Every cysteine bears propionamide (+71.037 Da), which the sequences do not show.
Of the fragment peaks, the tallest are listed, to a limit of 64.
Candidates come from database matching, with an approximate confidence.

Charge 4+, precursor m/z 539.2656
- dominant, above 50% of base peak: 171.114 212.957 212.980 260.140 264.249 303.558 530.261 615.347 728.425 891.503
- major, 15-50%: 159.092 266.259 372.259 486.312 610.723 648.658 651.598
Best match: GITWGEETLM(ox)EYLENPKK
Certainty: fairly confident
Molecular formula: C96H148N22O32S; Matched intensity: 38%; Backbone bonds with an ion: 6 of 17; Neutral mass: 2153.033 Da
Fragment assignments: 159.092: imm(W), 171.114: b2, 372.259: y3, 486.312: y4, 615.347: y5, 728.425: y6, 891.503: y7

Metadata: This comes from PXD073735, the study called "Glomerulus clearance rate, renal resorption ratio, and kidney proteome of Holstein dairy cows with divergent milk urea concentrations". The biological material was derived from Bos taurus. Conditions of this sample: strain: German Holstein; material: kidney cortex and medulla; medium: total mixed ration, 15% crude protein. Digestion was done with trypsin. Measurements were performed with Q Exactive HF as the instrument.